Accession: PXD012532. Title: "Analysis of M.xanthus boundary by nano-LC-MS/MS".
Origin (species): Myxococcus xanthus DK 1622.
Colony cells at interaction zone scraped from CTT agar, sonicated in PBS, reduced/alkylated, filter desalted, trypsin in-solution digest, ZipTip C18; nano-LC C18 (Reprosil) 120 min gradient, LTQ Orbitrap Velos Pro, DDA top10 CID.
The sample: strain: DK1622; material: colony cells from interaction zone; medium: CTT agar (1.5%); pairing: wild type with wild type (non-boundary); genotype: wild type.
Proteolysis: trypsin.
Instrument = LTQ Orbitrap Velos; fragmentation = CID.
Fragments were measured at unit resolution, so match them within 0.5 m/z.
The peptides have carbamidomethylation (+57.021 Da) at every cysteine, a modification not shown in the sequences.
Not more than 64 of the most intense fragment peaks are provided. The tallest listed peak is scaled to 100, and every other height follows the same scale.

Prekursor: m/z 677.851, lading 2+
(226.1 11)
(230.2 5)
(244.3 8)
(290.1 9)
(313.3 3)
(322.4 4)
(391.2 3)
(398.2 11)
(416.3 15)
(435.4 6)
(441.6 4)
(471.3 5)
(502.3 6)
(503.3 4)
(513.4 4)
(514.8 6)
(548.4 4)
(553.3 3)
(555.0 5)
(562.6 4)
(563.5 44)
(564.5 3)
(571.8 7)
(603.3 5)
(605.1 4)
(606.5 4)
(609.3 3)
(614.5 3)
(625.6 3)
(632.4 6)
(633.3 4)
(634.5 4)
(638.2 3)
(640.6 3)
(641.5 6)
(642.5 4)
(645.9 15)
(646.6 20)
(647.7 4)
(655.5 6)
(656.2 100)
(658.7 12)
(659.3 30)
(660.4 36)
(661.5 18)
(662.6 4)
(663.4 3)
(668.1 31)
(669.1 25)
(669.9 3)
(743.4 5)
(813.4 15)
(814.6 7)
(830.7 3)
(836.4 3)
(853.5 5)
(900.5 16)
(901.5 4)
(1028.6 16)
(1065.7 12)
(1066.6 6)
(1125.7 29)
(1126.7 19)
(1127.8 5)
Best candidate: TKPQSPLTPDDR, almost certain
Modified residues: none
Elemental formula: C57H95N17O21
Bonds covered: 7 of 11
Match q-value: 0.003
Protein: Membrane protein (MXAN_4134, Q1D4W4)
Residues: 232-243
Organism: Myxococcus xanthus
What each peak is:
y10^2: 563.5
y10: 1125.7
y10 isotope: 1126.7
y9: 1028.6
y8: 900.5
y7: 813.4
b10: 1065.7
y2: 290.1
y7 isotope: 814.6
b10 isotope: 1066.6
y4: 502.3
b8: 853.5
y5: 603.3
b2: 230.2
y8 isotope: 901.5